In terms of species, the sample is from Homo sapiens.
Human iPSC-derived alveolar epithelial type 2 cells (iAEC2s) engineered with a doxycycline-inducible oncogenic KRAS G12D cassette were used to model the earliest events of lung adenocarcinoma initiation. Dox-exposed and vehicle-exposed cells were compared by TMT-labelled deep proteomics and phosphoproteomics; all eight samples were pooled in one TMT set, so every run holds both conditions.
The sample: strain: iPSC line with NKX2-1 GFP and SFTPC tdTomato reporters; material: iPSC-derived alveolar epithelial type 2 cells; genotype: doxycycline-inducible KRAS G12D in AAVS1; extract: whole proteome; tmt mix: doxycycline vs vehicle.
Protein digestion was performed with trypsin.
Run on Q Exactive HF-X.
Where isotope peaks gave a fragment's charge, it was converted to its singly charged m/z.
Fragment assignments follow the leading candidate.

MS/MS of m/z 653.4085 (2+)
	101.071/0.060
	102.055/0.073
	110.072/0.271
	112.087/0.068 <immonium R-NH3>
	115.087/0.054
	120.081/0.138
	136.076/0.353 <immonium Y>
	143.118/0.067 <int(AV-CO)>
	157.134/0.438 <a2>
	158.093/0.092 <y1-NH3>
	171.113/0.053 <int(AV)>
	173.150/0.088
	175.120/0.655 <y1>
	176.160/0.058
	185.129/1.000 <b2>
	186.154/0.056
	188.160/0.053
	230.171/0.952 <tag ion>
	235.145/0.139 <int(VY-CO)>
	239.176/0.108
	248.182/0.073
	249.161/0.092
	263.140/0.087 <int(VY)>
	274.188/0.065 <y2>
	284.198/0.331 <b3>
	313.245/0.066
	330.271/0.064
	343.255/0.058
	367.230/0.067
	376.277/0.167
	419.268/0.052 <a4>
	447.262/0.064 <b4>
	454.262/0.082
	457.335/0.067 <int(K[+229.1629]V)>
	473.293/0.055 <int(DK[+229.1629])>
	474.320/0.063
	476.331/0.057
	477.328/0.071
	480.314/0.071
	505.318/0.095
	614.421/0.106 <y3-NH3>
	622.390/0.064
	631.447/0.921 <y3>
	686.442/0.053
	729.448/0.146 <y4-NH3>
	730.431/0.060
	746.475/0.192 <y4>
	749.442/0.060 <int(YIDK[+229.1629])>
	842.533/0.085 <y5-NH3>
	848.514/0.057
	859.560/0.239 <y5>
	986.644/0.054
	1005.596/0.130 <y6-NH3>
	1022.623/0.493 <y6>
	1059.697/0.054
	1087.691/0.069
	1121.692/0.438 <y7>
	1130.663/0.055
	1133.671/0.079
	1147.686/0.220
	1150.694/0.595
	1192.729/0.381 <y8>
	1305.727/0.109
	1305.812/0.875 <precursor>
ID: LAVYIDK[+229.1629]VR (0.99)
Modified residues: a TMT 6/10/11-plex tag on K7 | Molecular formula: C58[13C]4H105N14[15N]O15 | Calculated mass: 1304.8019 Da | Mass error: +0.4 ppm | Explained intensity: 71% | Species: Homo sapiens | Observed mass: 1304.802 Da | Stretches of unproven order: none